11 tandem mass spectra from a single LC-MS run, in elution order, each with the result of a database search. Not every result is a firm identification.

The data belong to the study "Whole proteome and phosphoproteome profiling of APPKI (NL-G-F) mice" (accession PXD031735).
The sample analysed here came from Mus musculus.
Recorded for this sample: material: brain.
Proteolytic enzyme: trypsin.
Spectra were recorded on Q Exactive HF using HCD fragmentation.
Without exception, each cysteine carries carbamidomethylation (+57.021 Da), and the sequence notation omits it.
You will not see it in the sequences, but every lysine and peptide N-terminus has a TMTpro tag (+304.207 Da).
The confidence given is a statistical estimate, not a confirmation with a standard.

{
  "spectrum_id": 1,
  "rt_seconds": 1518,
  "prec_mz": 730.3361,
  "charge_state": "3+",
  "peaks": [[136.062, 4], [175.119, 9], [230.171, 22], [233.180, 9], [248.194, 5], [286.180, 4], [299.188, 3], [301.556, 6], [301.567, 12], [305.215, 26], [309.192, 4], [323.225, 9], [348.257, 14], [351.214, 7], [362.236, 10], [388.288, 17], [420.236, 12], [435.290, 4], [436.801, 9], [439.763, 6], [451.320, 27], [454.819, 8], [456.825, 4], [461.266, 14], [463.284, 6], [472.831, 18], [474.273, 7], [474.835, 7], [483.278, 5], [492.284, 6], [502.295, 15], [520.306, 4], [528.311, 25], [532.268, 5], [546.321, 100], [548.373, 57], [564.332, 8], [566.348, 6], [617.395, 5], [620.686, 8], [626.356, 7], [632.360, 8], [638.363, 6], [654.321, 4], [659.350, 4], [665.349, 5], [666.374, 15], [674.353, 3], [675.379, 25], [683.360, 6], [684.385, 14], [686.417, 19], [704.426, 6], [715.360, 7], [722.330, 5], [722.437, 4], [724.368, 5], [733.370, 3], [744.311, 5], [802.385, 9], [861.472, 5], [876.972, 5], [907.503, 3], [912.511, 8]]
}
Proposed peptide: GTT(ph)PPRS(ph)PESS(ph)PK 0.85 or GTTPPRS(ph)PES(ph)S(ph)PK 0.05
Precursor mass error: -0.0 ppm
Cleavages seen: 4 of 12
Measured neutral mass: 2187.986 Da
Stretches of unproven order: T3-S11
Labelled peaks for the leading candidate: 546.321 is b3-98, 548.373 is y2, 451.320 is y1, 305.215 is intact tag, 362.236 is b1, 351.214 is PPR internal, 463.284 is b2, 704.426 is y4-98, 724.368 is y10-98^2, 744.311 is PPRS(ph)PE internal, 532.268 is b7-98^2, 617.395 is y3-98, 435.290 is a2

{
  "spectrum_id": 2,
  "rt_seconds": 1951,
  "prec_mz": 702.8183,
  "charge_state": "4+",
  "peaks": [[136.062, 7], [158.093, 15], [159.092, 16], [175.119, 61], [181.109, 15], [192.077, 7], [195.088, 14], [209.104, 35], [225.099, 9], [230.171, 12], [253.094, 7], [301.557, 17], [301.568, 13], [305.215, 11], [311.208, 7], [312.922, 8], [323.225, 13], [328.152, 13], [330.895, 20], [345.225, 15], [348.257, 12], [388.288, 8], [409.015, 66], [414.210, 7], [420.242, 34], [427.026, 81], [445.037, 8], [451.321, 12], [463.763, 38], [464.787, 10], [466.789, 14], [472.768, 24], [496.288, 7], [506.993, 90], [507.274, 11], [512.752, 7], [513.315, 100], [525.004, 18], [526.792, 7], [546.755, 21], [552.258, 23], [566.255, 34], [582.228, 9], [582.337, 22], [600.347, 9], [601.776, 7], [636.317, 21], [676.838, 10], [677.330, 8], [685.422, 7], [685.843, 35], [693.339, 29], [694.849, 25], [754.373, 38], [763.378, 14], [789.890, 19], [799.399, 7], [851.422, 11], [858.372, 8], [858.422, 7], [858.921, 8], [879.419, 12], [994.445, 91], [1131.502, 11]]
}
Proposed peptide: DSEGWDHAHGGGTGDTSRS(ph)PAGLR selected as M+1 0.55 or DSEGWDHAHGGGTGDTS(ph)RSPAGLR selected as M+1 0.25 or DSEGWDHAHGGGTGDT(ph)SRSPAGLR selected as M+1 0.15
Measured neutral mass: 2807.244 Da (M+1 peak)
Labelled peaks for the leading candidate: 513.315 is y5, 994.445 is b6, 175.119 is y1, 463.763 is y9-98^2, 754.373 is y16-98^2, 685.843 is y15-98^2, 209.104 is HA internal, 566.255 is b7^2, 420.242 is b1, 693.339 is b4, 582.337 is y6-98, 636.317 is b3, 789.890 is y17-98^2, 159.092 is W immonium, 158.093 is y1-17, 181.109 is HA-28 internal, 345.225 is y3, 195.088 is HG internal, 879.419 is b5, 305.215 is intact tag, 851.422 is a5, 1131.502 is b7, 507.274 is b2, 225.099 is DH-28 internal, 858.921 is y18-98^2 13C, 496.288 is y5-17, 512.752 is y9^2, 253.094 is DH internal, 858.422 is y18-98^2, 601.776 is b8^2

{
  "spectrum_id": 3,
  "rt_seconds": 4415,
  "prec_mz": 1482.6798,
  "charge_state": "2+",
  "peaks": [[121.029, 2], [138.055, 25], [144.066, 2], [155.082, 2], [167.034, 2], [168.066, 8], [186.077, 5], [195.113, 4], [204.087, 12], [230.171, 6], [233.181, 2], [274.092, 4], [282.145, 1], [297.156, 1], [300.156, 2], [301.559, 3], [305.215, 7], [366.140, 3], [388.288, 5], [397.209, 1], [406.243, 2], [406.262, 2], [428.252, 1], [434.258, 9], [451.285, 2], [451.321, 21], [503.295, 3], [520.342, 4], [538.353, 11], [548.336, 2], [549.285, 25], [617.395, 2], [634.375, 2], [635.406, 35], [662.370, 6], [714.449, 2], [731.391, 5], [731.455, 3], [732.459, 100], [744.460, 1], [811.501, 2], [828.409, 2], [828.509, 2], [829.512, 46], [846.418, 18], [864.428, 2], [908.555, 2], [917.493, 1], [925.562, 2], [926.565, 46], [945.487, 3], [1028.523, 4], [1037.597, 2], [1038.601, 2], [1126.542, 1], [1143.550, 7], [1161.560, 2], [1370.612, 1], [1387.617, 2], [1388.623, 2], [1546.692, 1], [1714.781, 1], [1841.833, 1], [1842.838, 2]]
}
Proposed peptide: EDLSDVT(ph)DEDT(ph)GPAQPPPPSK selected as M+1 0.50 or EDLS(ph)DVTDEDT(ph)GPAQPPPPSK selected as M+1 0.50
Measured neutral mass: 2963.345 Da (M+1 peak)
Labelled peaks for the leading candidate: 732.459 is y4, 926.565 is y6, 829.512 is y5, 635.406 is y3, 549.285 is b2, 451.321 is y1, 846.418 is b5-18, 538.353 is y2, 434.258 is b1, 305.215 is intact tag, 662.370 is b3, 731.391 is b4-18, 520.342 is y2-18, 195.113 is PP internal, 945.487 is b6-18, 714.449 is y4-18, 406.262 is a1, 864.428 is b5, 908.555 is y6-18, 811.501 is y5-18, 1038.601 is y7-17 13C, 617.395 is y3-18, 1161.560 is b8-98, 155.082 is GP internal, 1037.597 is y7-17, 634.375 is a3, 282.145 is PPS internal, 297.156 is PAQ internal

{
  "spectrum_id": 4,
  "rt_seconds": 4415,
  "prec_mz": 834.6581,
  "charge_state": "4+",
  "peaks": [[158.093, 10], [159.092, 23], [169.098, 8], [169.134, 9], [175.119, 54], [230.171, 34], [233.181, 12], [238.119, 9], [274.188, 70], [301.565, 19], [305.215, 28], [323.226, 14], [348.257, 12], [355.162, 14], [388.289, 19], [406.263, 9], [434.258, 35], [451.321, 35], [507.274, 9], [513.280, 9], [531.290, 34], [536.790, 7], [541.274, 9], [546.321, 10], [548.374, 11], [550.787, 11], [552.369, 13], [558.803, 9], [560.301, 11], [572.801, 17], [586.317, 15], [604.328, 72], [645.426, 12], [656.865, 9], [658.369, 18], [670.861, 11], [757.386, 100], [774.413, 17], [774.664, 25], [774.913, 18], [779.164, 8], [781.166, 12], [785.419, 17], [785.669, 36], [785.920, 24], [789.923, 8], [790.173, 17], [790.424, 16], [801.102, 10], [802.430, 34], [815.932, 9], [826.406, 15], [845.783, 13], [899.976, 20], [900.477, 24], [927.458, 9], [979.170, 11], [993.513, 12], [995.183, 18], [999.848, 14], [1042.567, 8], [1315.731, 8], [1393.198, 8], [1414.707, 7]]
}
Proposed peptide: ETS(ph)PTRGEPVPAWEGKS(ph)PEQEVR selected as M+1 0.80 or ET(ph)SPTRGEPVPAWEGKS(ph)PEQEVR selected as M+1 0.10
Measured neutral mass: 3334.603 Da (M+1 peak)
Labelled peaks for the leading candidate: 757.386 is y6, 604.328 is b3-98, 274.188 is y2, 175.119 is y1, 434.258 is b1, 802.430 is b5-98, 531.290 is y4, 305.215 is intact tag, 900.477 is y13-98^2 13C, 159.092 is W immonium, 899.976 is y13-98^2, 658.369 is y9-98^2, 572.801 is b8-98^2, 826.406 is y7-98, 355.162 is PEQ internal, 670.861 is b10-98^2, 158.093 is y1-17, 513.280 is y4-18, 406.263 is a1, 815.932 is y11-98^2, 541.274 is PTRGE internal, 169.098 is PA internal, 1315.731 is y9-98

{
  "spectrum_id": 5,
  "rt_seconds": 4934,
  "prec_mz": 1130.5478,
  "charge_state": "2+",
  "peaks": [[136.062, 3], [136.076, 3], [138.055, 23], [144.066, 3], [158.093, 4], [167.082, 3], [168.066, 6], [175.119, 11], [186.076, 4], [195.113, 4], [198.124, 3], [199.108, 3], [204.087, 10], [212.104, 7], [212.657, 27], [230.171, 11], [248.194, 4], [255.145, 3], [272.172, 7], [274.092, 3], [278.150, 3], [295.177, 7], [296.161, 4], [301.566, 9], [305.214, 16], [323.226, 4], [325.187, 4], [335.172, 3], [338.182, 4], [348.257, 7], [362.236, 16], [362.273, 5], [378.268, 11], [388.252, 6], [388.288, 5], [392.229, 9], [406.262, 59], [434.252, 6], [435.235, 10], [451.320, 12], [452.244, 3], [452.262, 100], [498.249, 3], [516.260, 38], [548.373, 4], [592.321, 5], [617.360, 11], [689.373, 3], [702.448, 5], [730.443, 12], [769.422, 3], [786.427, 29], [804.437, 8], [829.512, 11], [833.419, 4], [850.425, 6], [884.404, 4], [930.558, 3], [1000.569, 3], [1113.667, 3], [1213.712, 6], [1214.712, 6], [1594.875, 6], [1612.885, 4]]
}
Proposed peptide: TPNIVTTVT(ph)PPGT(ph)PPM(ox)R selected as M+1 0.65 or TPNIVTT(ph)VTPPGT(ph)PPM(ox)R selected as M+1 0.20
Measured neutral mass: 2259.081 Da (M+1 peak)
Labelled peaks for the leading candidate: 452.262 is y4-64, 406.262 is b1, 516.260 is y4, 305.214 is intact tag, 730.443 is b4, 829.512 is b5, 378.268 is a1, 617.360 is b3, 175.119 is y1, 850.425 is y8-98, 1214.712 is b9-98 13C, 1213.712 is b9-98, 702.448 is a4, 325.187 is PNI internal, 884.404 is y8-64, 158.093 is y1-17, 498.249 is y4-18, 930.558 is b6

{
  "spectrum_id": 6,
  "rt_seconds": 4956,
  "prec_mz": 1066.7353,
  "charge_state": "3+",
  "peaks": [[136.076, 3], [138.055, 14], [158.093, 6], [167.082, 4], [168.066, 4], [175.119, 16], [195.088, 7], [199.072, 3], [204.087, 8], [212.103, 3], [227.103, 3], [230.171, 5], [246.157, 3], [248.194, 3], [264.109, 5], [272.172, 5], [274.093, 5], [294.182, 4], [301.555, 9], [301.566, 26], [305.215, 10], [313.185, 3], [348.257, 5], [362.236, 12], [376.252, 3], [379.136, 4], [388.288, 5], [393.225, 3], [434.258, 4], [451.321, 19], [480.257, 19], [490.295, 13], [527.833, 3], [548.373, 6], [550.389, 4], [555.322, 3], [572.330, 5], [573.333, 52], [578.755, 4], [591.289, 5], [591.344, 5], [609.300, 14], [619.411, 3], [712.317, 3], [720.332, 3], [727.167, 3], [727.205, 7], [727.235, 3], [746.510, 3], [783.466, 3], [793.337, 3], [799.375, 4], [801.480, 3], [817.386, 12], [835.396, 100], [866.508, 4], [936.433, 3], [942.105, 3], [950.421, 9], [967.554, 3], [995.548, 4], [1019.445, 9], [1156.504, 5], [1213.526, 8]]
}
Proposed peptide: GQT(ph)PLT(ph)EGS(ph)EDLDGHS(ph)DPEESFAR 0.45
Measured neutral mass: 3197.184 Da
Labelled peaks: 835.396 is y7, 573.333 is b3-98, 480.257 is y4, 175.119 is y1, 609.300 is y5, 490.295 is b2, 817.386 is y7-18, 362.236 is b1, 305.215 is intact tag, 950.421 is y8, 1019.445 is y9-98, 1213.526 is y11-98, 195.088 is GH internal, 158.093 is y1-17, 1156.504 is y10-98, 591.289 is y5-18, 578.755 is y10-98^2, 393.225 is y3, 783.466 is b5-98, 246.157 is y2, 720.332 is y6-18, 227.103 is PE internal

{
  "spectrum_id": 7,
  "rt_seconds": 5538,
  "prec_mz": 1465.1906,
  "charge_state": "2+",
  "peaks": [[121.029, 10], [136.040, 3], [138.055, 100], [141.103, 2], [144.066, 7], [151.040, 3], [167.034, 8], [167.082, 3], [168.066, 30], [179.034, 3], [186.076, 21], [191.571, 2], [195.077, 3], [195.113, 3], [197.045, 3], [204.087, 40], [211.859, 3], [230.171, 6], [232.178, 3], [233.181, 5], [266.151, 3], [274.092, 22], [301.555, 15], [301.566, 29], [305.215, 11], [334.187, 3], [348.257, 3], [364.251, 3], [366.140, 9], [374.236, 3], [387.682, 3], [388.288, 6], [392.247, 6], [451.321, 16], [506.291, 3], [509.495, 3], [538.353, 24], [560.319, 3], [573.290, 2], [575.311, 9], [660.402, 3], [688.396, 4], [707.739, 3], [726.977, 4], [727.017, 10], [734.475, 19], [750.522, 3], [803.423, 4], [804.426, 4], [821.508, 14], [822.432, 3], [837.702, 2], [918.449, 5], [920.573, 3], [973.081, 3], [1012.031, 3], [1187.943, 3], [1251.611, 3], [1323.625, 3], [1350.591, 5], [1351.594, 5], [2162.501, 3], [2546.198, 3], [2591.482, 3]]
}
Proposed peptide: SNS(ph)LDDSTEDVQSMDVSPVSK selected as M+1 0.95
Cleavages seen: 7 of 20
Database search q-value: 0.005
Measured neutral mass: 2928.367 Da (M+1 peak)
Stretches of unproven order: S3-D15, P18-V19
Labelled peaks: 538.353 is y2, 734.475 is y4, 451.321 is y1, 821.508 is y5, 305.215 is intact tag, 575.311 is b3-98, 392.247 is b1, 1351.594 is b10-98 13C, 1350.591 is b10-98, 918.449 is b6-98, 688.396 is b4-98, 804.426 is b5-98 13C, 803.423 is b5-98, 920.573 is y6, 364.251 is a1, 506.291 is b2

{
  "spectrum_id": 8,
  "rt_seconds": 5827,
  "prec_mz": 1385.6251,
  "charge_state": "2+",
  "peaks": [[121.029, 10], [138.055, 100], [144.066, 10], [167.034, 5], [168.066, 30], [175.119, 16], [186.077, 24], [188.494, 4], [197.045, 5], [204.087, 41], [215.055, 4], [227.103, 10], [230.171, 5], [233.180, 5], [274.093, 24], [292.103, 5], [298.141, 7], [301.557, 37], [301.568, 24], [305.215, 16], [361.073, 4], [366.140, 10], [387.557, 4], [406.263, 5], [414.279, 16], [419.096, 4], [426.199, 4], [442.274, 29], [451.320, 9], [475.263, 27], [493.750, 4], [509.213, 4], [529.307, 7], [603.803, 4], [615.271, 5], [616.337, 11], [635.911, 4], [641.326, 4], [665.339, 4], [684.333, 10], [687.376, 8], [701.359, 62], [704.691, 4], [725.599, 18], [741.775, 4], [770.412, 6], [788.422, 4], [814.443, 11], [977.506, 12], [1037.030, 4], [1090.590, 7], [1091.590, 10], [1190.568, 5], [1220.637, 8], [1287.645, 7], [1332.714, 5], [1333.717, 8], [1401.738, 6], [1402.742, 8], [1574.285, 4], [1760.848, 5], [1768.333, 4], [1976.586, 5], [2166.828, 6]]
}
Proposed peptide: HSSATES(ph)ADS(ph)IEIYIPEAQTR selected as M+1 0.90 or HSSAT(ph)ESADS(ph)IEIYIPEAQTR selected as M+1 0.05
Cleavages seen: 12 of 20
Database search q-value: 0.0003
Measured neutral mass: 2769.236 Da (M+1 peak)
Stretches of unproven order: E6-S10, I11-E12, P16-E17, A18-T20
Labelled peaks for the leading candidate: 701.359 is y6, 442.274 is b1, 475.263 is y4, 305.215 is intact tag, 175.119 is y1, 414.279 is a1, 977.506 is y8, 616.337 is b3, 814.443 is y7, 684.333 is y6-17, 1091.590 is y9 13C, 1333.717 is y11 13C, 1402.742 is y12-98 13C, 687.376 is b4, 298.141 is PEA internal, 1090.590 is y9, 529.307 is b2, 1401.738 is y12-98, 770.412 is b5-18, 1332.714 is y11, 426.199 is PEAQ internal, 788.422 is b5

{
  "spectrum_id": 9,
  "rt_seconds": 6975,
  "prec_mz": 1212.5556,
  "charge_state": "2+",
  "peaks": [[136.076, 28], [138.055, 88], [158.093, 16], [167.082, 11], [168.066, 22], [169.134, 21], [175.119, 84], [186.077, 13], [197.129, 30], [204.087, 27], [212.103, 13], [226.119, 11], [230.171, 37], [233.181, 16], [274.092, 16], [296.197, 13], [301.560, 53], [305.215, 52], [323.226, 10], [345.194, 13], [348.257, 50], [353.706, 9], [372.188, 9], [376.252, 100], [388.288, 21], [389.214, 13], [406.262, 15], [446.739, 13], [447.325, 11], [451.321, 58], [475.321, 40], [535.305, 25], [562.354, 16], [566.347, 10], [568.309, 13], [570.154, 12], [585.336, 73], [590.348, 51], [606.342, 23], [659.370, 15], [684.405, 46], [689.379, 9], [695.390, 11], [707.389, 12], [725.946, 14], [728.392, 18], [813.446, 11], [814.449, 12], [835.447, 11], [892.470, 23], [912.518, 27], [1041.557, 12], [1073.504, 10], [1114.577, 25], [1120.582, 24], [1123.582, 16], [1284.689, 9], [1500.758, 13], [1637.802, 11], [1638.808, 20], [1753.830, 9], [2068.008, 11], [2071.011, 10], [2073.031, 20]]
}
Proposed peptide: AVDS(ph)S(ph)SEEIEVEVPVVDR selected as M+1 0.40 or AVDS(ph)SS(ph)EEIEVEVPVVDR selected as M+1 0.40 or AVDSS(ph)S(ph)EEIEVEVPVVDR selected as M+1 0.15
Measured neutral mass: 2423.097 Da (M+1 peak)
Labelled peaks for the leading candidate: 376.252 is b1, 175.119 is y1, 585.336 is y5, 305.215 is intact tag, 590.348 is b3, 348.257 is a1, 684.405 is y6, 475.321 is b2, 912.518 is y8, 562.354 is a3, 158.093 is y1-17, 659.370 is b4-98, 389.214 is y3, 296.197 is VPV internal, 568.309 is y5-17, 1041.557 is y9, 814.449 is y7 13C, 447.325 is a2, 813.446 is y7, 372.188 is y3-17

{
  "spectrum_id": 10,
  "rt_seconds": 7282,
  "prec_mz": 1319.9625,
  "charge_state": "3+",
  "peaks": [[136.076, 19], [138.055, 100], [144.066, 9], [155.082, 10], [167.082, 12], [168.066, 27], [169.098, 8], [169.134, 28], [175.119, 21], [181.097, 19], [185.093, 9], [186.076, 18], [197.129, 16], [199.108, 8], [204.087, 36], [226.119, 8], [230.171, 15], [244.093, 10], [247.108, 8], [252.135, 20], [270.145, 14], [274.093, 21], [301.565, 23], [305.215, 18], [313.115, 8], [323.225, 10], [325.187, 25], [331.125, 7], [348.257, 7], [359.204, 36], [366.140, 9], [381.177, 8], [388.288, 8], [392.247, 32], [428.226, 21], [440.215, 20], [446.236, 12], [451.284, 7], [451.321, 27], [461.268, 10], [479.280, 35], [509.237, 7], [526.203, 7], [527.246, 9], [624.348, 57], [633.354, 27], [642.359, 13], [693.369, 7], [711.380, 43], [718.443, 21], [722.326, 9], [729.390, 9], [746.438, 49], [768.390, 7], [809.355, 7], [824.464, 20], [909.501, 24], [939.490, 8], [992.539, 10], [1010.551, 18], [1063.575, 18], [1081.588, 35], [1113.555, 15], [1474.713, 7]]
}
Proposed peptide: SSPGLYTAPVQDSLQPTAVS(ph)PTYSSDISPVS(ph)PSR selected as M+2 0.65 or SSPGLYTAPVQDS(ph)LQPTAVSPTYSSDISPVS(ph)PSR selected as M+2 0.15 or SSPGLYTAPVQDSLQPT(ph)AVSPTYSSDISPVS(ph)PSR selected as M+2 0.10
Measured neutral mass: 3956.866 Da (M+2 peak)
Labelled peaks for the leading candidate: 624.348 is y6-98, 746.438 is b5, 711.380 is y7-98, 359.204 is y3, 479.280 is b2, 1081.588 is b8, 392.247 is b1, 169.134 is PV-28 internal, 633.354 is b4, 325.187 is PVQ internal, 909.501 is b6, 175.119 is y1, 428.226 is y4-98, 718.443 is a5, 252.135 is TAP-18 internal, 824.464 is y8-98, 440.215 is PVQD internal, 136.076 is Y immonium, 181.097 is PT-18 internal, 1063.575 is b8-18, 305.215 is intact tag, 1010.551 is b7, 197.129 is PV internal, 1113.555 is y11-98, 270.145 is TAP internal, 167.082 is SP-18 internal, 244.093 is QD internal, 461.268 is b2-18, 992.539 is b7-18, 155.082 is PG internal, 527.246 is PVQDS internal, 722.326 is y6, 185.093 is SP internal, 313.115 is QDS-18 internal, 199.108 is PT internal, 939.490 is y9-98, 169.098 is AP internal, 226.119 is QP internal, 331.125 is QDS internal, 451.284 is a2, 526.203 is y4, 809.355 is y7, 1474.713 is y14-98

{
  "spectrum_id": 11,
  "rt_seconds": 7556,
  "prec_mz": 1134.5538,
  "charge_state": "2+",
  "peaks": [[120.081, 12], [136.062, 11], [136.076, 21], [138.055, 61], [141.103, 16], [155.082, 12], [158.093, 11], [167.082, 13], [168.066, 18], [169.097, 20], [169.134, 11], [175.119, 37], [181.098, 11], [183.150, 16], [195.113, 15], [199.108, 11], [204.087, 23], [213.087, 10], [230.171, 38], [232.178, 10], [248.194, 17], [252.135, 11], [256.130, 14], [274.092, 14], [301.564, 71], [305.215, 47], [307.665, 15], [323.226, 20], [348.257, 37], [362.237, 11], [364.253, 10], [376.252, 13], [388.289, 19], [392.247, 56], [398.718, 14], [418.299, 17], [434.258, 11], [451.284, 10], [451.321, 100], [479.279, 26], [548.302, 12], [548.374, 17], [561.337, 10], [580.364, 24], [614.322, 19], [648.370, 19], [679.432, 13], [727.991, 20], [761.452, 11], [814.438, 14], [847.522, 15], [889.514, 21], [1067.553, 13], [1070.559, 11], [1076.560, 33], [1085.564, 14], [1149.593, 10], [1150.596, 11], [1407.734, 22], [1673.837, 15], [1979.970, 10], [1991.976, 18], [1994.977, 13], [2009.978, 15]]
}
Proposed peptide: SSS(ph)SQGSLMEQISSVVTR selected as M+1 0.60 or SSSS(ph)QGSLMEQISSVVTR selected as M+1 0.25 or SSSSQGS(ph)LMEQISSVVTR selected as M+1 0.10
Measured neutral mass: 2267.093 Da (M+1 peak)
Labelled peaks for the leading candidate: 392.247 is b1, 305.215 is intact tag, 175.119 is y1, 479.279 is b2, 889.514 is y8, 648.370 is y6, 548.302 is b3-98, 761.452 is y7, 158.093 is y1-17, 1150.596 is y10 13C, 1149.593 is y10, 451.284 is a2, 364.253 is a1, 561.337 is y5